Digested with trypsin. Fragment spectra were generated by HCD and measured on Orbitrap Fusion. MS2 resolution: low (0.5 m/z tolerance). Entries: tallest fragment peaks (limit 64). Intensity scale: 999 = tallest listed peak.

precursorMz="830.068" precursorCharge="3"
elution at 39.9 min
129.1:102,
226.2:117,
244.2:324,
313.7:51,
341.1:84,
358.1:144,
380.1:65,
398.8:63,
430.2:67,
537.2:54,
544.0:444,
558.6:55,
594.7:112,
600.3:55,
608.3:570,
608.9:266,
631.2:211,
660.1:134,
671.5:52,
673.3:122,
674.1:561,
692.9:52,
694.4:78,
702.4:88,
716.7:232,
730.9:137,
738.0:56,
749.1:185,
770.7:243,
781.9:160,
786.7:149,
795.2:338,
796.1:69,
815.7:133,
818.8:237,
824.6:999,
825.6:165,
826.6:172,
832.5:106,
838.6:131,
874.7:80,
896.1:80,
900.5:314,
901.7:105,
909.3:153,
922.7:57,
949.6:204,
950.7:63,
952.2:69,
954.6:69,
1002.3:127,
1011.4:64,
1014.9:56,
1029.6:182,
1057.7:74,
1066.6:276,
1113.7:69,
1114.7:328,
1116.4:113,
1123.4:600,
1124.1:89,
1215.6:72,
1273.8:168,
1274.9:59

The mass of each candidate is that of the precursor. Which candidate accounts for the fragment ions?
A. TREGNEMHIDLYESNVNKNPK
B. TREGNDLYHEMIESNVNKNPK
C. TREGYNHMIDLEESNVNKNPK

B.

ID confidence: high
Labelled peaks: 244.2 = y2, 358.1 = y3, 900.5 = y8, 1029.6 = y9, 1273.8 = y11, 770.7 = y13++, 1116.4 = y19++, 558.6 = b5, 673.3 = b6, 949.6 = b8, 544.0 = b9++, 1215.6 = b10, 608.3 = b10++, 674.1 = b11++, 795.2 = b13++, 838.6 = b14++, 1002.3 = b17++, 1123.4 = b19++, 749.1 = b19+++, 129.1 = y1-H2O, 226.2 = y2-H2O, 692.9 = y12-H2O++, 901.7 = y8 13C, 950.7 = b8 13C, 1274.9 = y11 13C